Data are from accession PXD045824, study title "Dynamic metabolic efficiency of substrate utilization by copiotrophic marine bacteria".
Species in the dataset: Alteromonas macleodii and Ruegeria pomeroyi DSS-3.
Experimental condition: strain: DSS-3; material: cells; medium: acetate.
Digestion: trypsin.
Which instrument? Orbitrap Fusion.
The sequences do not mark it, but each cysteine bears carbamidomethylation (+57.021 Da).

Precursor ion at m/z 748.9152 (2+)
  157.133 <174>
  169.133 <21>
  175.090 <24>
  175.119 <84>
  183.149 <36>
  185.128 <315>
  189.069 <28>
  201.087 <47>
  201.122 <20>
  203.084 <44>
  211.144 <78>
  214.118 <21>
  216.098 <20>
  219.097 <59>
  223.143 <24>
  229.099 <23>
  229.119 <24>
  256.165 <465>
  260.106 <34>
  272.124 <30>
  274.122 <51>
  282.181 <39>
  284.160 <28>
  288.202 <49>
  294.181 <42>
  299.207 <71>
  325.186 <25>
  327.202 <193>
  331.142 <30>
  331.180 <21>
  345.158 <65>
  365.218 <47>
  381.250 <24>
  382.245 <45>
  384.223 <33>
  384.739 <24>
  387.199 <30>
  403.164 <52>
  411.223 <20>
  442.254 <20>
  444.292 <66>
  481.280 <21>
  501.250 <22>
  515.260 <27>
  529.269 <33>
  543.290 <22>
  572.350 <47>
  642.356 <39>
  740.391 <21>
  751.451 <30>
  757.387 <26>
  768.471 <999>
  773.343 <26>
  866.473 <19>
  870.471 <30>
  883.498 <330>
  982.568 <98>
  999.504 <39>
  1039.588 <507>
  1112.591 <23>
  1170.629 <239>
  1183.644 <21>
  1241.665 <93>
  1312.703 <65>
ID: ALAAMGVDPVQGVLR (prob. 99%)
Elemental formula: C65H113N19O19S
Precursor mass error: -1.5 ppm
Share of listed intensity explained: 81%
Neutral mass: 1495.816 Da
Order not shown by the fragments: A1-L2, P9-V10, G12-V13
Peak labels: a2 157.133, internal AM-CO 175.090, y1 175.119, b2 185.128, internal MG 189.069, internal AM 203.084, b3 256.165, internal AMG 260.106, internal GVD 272.124, internal AAM 274.122, y2 288.202, a4 299.207, internal PVQ 325.186, b4 327.202, internal AAMG 331.142, internal VQGV 384.223, y7++ 384.739, internal MGVD 403.164, internal VDPV 411.223, y8++ 442.254, y4 444.292, internal PVQGV 481.280, b6 515.260, y5 572.350, y7-NH3 751.451, y7 768.471, y8-NH3 866.473, y8 883.498, y9 982.568, y10 1039.588, y11 1170.629, y12 1241.665, y13 1312.703